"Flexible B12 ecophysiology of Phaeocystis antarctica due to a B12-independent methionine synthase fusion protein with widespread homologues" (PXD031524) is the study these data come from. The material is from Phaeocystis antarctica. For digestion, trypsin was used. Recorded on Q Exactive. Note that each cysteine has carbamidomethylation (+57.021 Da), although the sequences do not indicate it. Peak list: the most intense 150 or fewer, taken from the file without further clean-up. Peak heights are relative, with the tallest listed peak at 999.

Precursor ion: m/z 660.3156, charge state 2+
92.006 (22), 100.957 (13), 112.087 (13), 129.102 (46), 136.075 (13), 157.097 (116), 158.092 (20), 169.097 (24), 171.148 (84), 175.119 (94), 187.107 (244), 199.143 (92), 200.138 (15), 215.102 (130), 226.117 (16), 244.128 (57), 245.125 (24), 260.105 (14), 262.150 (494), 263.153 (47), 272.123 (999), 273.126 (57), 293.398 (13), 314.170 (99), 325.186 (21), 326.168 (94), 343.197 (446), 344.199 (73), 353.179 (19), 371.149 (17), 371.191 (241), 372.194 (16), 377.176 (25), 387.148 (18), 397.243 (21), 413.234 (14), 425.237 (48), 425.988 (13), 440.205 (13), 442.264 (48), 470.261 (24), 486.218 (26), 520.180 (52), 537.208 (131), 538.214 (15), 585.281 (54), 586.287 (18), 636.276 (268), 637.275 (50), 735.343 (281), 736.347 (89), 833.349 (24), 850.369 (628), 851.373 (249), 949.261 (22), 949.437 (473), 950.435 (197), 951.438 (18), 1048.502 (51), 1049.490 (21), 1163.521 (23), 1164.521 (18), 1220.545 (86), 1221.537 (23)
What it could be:
#1 VQE[+14.0157]VCGEDTLR, 40%
Observed mass: 1318.617 Da
Ions assigned:
imm. R-NH3	112.087
y1-NH3	158.092
y1	175.119
a2	200.138
a3	343.197
a3 isotope	344.199
b3-H2O	353.179
b3	371.191
b3 isotope	372.194
a4	442.264
b4	470.261
y7-NH3	833.349
y7	850.369
y7 isotope	851.373
y8	949.437
y8 isotope	950.435
y8 2nd isotope	951.438
y10	1220.545